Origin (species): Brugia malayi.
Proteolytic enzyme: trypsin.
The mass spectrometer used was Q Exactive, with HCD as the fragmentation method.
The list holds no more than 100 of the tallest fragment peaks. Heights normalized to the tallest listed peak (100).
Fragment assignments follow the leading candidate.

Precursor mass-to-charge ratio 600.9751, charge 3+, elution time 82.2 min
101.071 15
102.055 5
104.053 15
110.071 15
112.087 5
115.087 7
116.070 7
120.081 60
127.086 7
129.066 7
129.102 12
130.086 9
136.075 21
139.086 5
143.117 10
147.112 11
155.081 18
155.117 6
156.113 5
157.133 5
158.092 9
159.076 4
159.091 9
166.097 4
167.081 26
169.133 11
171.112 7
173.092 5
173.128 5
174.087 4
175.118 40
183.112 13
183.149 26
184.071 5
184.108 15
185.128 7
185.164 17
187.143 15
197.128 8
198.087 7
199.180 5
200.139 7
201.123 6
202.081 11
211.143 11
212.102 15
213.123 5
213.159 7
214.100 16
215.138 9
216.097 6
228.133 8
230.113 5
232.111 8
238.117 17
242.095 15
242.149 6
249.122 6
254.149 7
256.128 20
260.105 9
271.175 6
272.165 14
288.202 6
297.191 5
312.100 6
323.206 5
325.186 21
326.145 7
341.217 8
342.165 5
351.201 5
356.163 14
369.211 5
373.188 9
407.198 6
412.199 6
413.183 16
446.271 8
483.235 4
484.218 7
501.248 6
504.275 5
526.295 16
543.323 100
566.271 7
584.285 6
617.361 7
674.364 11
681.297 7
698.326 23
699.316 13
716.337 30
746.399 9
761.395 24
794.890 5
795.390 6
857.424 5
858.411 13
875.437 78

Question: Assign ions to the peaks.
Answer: 101.071 (a1), 104.053 (Imm-M), 112.087 (Imm-R-NH3), 127.086 (internal PG-CO), 129.066 (internal GA), 143.117 (internal LG-CO), 155.081 (internal PG), 158.092 (y1-NH3), 159.076 (internal GT), 171.112 (internal LG), 173.092 (internal AT), 174.087 (internal NS-CO), 175.118 (y1), 183.149 (internal PL-CO), 184.071 (internal NS-H2O), 184.108 (internal NP-CO), 187.143 (internal TI-CO), 197.128 (internal TI-H2O), 198.087 (internal TN-H2O), 200.139 (internal LN-CO), 202.081 (internal NS), 211.143 (internal PL), 212.102 (internal NP), 215.138 (internal TI), 216.097 (internal TN), 228.133 (internal LN), 230.113 (internal GAT), 232.111 (a2), 238.117 (internal PGT-H2O), 242.095 (b2-H2O), 242.149 (internal LGA), 256.128 (internal PGT), 260.105 (b2), 271.175 (y2-NH3), 272.165 (y5²⁺), 288.202 (y2), 325.186 (internal NPL), 356.163 (b3-NH3), 369.211 (internal PGTI), 373.188 (b3), 412.199 (b4-H2O), 413.183 (b4-NH3), 446.271 (y4), 483.235 (b5-H2O), 484.218 (b5-NH3), 501.248 (b5), 526.295 (y5-NH3), 543.323 (y5), 584.285 (b6-H2O), 674.364 (y6), 698.326 (b7-H2O), 699.316 (b7-NH3), 716.337 (b7), 761.395 (y7), 857.424 (y8-H2O), 858.411 (y8-NH3), 875.437 (y8)

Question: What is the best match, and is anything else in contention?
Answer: QMLGATNPLNSMPGTIR
ID confidence: secure
Also possible: none found

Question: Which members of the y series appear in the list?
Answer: y1, y2, y4, y5, y6, y7 and y8.